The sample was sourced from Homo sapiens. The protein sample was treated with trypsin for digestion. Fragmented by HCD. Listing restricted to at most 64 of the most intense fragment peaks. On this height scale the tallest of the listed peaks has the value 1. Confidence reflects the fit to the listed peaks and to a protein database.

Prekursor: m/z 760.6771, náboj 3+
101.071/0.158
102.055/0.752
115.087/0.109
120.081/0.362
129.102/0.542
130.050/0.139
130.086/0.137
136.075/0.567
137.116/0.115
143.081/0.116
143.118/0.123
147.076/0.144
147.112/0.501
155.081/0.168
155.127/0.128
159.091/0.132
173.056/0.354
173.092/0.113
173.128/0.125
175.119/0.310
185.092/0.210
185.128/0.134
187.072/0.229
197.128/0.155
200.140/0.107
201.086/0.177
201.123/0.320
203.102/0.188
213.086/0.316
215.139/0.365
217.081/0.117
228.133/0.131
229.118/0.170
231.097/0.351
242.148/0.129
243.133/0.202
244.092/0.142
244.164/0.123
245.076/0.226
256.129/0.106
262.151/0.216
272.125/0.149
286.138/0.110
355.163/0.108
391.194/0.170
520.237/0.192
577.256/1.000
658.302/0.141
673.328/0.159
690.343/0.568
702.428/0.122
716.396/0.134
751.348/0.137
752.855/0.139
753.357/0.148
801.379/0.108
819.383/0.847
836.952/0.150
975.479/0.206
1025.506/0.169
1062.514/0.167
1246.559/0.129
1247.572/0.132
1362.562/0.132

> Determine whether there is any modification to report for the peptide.
Nope.

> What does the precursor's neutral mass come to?
Using (m/z − 1.00728) × 3, the mass is 2279.009 Da.

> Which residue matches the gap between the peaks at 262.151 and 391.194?
The match is glutamate (E): gap 129.043, residue mass 129.043.

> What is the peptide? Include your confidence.
ETPGTLSSDTNDSGVELGEESR
Estimated confidence: 99%
Alternative assignments: none

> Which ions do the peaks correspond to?
175.119 -> y1 +R; 262.151 -> y2 +S; 391.194 -> y3 +E; 520.237 -> y4 +E; 577.256 -> y5 +G; 690.343 -> y6 +L; 819.383 -> y7 +E; 975.479 -> y9 +GV; 1062.514 -> y10 +S; 231.097 -> b2 +ET; 1362.562 -> b14; 801.379 -> y7-H2O; 213.086 -> b2-H2O; 102.055 -> a1; 203.102 -> a2; 256.129 -> int(TPG); 286.138 -> int(GVE)

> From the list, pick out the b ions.
b2 and b14.

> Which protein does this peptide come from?
Transforming acidic coiled-coil-containing protein 1 (TACC1, O75410), residues 293 to 314.

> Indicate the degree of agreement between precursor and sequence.
Compared with the calculated m/z (760.6752), the error amounts to +2.5 ppm.